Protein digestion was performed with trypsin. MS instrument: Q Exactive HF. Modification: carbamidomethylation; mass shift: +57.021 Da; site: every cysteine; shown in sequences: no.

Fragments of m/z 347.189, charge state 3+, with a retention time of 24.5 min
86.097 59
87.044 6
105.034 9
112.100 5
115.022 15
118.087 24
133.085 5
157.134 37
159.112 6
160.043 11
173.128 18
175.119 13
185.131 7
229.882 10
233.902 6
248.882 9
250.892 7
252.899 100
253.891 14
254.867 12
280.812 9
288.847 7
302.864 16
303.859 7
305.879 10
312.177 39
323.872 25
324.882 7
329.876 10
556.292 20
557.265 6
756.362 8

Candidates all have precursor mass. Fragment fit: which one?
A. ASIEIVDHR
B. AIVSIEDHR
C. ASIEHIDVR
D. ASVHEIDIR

B

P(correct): 98%
Ions assigned: 86.097 imm L/I | 157.134 a2 | 175.119 y1 | 185.131 b2 | 312.177 y2 | 756.362 y6